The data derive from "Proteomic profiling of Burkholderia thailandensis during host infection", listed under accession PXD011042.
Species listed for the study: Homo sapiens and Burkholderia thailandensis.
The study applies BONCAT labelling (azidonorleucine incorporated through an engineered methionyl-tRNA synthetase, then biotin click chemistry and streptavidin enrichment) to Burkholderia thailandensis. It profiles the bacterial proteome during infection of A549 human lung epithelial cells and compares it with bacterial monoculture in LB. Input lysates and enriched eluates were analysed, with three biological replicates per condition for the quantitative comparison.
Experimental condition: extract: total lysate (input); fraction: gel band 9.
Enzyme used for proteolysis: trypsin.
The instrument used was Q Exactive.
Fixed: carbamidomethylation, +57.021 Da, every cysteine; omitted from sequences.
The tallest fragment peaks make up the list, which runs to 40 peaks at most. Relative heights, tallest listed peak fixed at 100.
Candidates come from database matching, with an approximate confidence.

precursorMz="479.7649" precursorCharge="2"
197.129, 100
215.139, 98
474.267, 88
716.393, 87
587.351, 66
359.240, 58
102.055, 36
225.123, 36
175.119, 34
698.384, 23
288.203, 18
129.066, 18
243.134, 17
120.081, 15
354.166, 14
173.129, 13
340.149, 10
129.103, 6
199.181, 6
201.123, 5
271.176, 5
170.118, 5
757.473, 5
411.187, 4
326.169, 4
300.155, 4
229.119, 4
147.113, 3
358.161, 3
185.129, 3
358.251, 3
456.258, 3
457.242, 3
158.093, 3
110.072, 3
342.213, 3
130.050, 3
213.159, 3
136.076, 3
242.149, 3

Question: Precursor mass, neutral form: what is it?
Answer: 957.515 Da, found by subtracting 1.00728 from the m/z and multiplying the difference by 2.

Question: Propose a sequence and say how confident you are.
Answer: EIELDALR [0.99]

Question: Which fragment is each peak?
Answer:
- a1, 102.055
- y1-NH3, 158.093
- y1, 175.119
- int(AL), 185.129
- int(LD-CO), 201.123
- a2, 215.139
- b2-H2O, 225.123
- int(LD), 229.119
- b2, 243.134
- y2-NH3, 271.176
- y2, 288.203
- int(LDA), 300.155
- int(ELD-H2O), 340.149
- y3-NH3, 342.213
- b3-H2O, 354.166
- int(ELD), 358.161
- y3, 359.240
- y4-H2O, 456.258
- y4-NH3, 457.242
- y4, 474.267
- y5, 587.351
- y6-H2O, 698.384
- y6, 716.393

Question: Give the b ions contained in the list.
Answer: b2.